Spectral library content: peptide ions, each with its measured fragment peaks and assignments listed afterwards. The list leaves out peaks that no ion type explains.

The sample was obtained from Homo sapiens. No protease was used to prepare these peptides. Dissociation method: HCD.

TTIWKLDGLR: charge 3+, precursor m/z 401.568
159.092:57 imm(W)
175.105:32 a(2)
175.120:23 y(1)
203.103:25 b(2)
272.176:17 IW-CO internal
300.171:12 IW internal
315.181:11 WK internal
345.226:60 y(3)
351.219:20 y(6) 2+
444.260:29 y(7) 2+
460.250:42 y(4)
573.335:100 y(5)
701.431:100 y(6)
887.509:43 y(7)
Estimated probability: 0.99

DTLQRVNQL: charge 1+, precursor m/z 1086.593
242.151:7 y(2)-H2O
330.168:4 b(3)
458.226:5 b(4)
597.298:15 b(5)-NH3
612.348:9 y(5)-NH3
614.327:15 b(5)
629.370:6 y(5)
685.400:5 a(6)
696.371:9 b(6)-NH3
713.400:4 b(6)
757.430:4 y(6)
827.442:9 b(7)
955.498:11 b(8)
971.565:100 y(8)
1068.578:21 precursor-H2O
1069.564:33 precursor-NH3
Estimated probability: 0.99

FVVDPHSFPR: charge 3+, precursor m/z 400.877
110.071:16 imm(H)
112.087:5 imm(R-NH3)
120.081:100 imm(F)
175.119:14 y(1)
207.124:7 PH-CO internal
219.149:44 a(2)
235.120:30 PH internal
247.144:12 b(2)
255.145:7 y(2)-NH3
313.164:14 y(5)-H2O 2+
322.170:39 y(5) 2+
361.692:12 y(6)-H2O 2+
370.696:38 y(6) 2+
419.242:7 y(3)
488.262:5 y(4)-H2O
506.272:51 y(4)
643.331:17 y(5)
740.384:22 y(6)
855.410:5 y(7)
Estimated probability: 0.99